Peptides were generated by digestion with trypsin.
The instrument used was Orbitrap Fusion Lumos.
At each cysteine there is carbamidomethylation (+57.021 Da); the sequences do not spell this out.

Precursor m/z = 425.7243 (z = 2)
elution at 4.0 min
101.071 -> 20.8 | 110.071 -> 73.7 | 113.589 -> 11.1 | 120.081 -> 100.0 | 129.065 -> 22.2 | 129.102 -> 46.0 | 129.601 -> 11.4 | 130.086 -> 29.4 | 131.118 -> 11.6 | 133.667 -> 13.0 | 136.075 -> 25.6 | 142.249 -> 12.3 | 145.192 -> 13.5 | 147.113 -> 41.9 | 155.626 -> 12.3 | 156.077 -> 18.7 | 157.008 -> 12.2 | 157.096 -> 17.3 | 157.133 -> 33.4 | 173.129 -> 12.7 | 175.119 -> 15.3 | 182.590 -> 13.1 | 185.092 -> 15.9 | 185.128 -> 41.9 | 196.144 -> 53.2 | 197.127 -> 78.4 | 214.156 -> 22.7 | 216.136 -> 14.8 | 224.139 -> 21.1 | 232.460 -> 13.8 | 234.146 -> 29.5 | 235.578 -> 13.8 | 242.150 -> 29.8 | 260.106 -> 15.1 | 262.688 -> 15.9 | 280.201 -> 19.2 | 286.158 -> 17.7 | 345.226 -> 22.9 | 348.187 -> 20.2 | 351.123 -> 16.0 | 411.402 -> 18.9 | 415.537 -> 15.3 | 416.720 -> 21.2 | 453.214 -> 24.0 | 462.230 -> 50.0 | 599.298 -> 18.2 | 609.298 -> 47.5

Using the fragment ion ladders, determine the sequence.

From precursor m/z 425.7243 and charge 2+, the neutral mass comes to 849.434 Da.

y-ion ladder, read starting at the C-terminus, from H2O plus a proton (19.018):
y1 147.113: +128.095 = K
y2 234.146: +87.033 = S
y3 348.187: +114.041 = N
y4 462.230: +114.043 = N
y5 609.298: +147.068 = F
Step from the last y ion to MH+: 241.14 = possibly L/I + Q

Partial sequence: <gap 241.14>FNNSK.

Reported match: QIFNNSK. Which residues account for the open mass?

241.14 = QI (calculated 241.143)
Peptide mass: 849.434 Da (calculated).

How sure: 0.98
Assignments: y1 at 147.11, y2 at 234.15, y3 at 348.19, y4 at 462.23, y5 at 609.30, b2 at 242.15, y1-H2O at 129.10, y1-NH3 at 130.09, y2-H2O at 216.14, b2-H2O at 224.14, b5-H2O at 599.30, a1 at 101.07, a2 at 214.16, precursor-H2O^2+ at 416.72, immonium F at 120.08